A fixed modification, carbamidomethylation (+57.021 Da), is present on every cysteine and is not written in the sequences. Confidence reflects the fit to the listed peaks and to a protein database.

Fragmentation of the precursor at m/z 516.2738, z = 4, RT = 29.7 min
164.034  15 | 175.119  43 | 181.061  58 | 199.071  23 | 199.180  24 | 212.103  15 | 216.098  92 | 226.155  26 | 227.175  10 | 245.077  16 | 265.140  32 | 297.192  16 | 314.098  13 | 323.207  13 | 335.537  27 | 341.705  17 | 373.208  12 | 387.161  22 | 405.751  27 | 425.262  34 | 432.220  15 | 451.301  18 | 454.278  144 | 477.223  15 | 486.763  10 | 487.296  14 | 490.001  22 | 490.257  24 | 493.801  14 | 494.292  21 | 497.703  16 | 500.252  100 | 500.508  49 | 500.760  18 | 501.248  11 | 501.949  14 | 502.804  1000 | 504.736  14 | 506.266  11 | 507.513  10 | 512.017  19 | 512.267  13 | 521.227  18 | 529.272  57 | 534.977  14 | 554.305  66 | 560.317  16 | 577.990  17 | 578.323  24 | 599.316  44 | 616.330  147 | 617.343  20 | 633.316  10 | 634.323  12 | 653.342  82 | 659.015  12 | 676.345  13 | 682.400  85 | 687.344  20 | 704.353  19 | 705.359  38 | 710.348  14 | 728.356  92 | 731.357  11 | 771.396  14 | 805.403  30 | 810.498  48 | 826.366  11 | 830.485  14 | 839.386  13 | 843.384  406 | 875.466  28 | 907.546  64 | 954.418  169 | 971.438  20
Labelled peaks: 502.804 -> y8^2 | 616.330 -> y15^3 | 454.278 -> y7^2 | 216.098 -> b2 | 682.400 -> y5 | 554.305 -> y4 | 907.546 -> y7 | 810.498 -> y6 | 175.119 -> y1 | 425.262 -> y3 | 335.537 -> y8^3 | 405.751 -> y6^2 | 226.155 -> int PK | 578.323 -> y14^3 isotope | 199.071 -> b2-NH3 | 387.161 -> int RDD | 494.292 -> y8-NH3^2 | 512.017 -> prec-NH3^4 | 521.227 -> b9-NH3^2 | 451.301 -> int PPKK | 341.705 -> y5^2 | 577.990 -> y14^3 | 245.077 -> int DE | 560.317 -> y9^2 | 534.977 -> y13^3 | 501.949 -> y12^3 | 493.801 -> y8-H2O^2 | 512.267 -> prec-NH3^4 isotope | 314.098 -> b3-NH3 | 323.207 -> int PPK | 659.015 -> y16^3
Matches:
#1 SQDEVLRDDPPKKEHLR, probability 0.99
Elemental formula: C87H144N28O30 | Protein's organism: Homo sapiens | Measured neutral mass: 2061.066 Da | Stretches of unproven order: L6-D8, H15-L16

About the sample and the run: Material from Homo sapiens was analysed. Conditions of this sample: strain: HEK293T; material: cells. Enzyme used for proteolysis: trypsin. Ion dissociation was performed by HCD.